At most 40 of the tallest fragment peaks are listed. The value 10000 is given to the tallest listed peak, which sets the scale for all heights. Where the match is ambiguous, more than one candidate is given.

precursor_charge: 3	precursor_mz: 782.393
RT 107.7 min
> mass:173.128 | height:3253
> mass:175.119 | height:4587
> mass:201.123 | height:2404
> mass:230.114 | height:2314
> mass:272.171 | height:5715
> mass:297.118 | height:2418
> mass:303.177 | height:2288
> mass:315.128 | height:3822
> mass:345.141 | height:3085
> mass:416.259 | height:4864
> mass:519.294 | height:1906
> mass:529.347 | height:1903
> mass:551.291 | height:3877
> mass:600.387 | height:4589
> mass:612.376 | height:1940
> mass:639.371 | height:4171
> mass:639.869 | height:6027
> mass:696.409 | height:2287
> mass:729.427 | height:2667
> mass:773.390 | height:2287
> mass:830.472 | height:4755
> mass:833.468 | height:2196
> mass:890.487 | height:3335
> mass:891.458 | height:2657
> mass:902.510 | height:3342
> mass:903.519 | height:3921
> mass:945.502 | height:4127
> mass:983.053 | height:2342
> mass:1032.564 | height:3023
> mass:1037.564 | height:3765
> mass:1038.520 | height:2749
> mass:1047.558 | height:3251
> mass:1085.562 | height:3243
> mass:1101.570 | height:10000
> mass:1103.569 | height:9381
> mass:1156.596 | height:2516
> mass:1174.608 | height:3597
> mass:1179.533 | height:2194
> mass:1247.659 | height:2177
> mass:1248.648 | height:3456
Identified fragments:
  175.119 y1
  230.114 internal-AGT
  303.177 y2
  345.141 internal-AGTD
  416.259 y3
  529.347 y4
  600.387 y5
  612.376 b6
  729.427 y6
  830.472 y7
  945.502 y8
  1085.562 y10-H2O
  1103.569 y10
  1156.596 y11-H2O
  1174.608 y11
First choice: VSLQALEAETEAGTDTEAILQR
ID confidence: secure
Alternative assignments: nothing close
Modifications: none; Molecular formula: C98H165N27O39; Calculated monoisotopic mass: 2344.1758 Da; Matched intensity: 39%; Backbone bonds with an ion: 11 of 21; Order not fixed by the main ion series: V1-L6, E7-E11, G13-T14

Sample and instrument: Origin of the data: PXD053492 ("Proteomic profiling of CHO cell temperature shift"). Taxonomy: Cricetulus griseus. Sample conditions: strain: CHO-K1 (monoclonal antibody producing); material: cells; medium: SFM-II; treatment: temperature shift to 31 °C. Enzyme: trypsin. Acquisition: HCD on Orbitrap Eclipse.